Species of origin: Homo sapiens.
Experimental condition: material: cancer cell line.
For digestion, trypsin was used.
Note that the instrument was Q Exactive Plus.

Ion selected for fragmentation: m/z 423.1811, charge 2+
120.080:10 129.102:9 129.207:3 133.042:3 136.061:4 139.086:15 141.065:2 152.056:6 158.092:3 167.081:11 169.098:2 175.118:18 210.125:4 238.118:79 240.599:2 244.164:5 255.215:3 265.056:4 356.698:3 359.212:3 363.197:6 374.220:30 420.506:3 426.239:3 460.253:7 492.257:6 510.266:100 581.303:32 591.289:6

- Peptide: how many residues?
  Its length is 7 residues.

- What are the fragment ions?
  y1 +R = 175.118, y3 +TS = 363.197, y4 +F = 510.266, y5 +A = 581.303, b2 +S[Phospho]P = 265.056, y1-17 = 158.092, y4-18 = 492.257, b2-98 = 167.081, b3-98 = 238.118, internal-PA = 169.098, imm(F) = 120.080

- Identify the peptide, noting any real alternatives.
  S[Phospho]PAFTSR
Chance of being right: 0.98

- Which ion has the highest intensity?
  Identity of m/z 510.266: y4 - the last 4 residues (FTSR), charge 1+.

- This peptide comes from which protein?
  E3 ubiquitin-protein ligase HUWE1 (HUWE1, Q7Z6Z7), residues 3127 to 3133.

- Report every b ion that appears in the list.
  b2.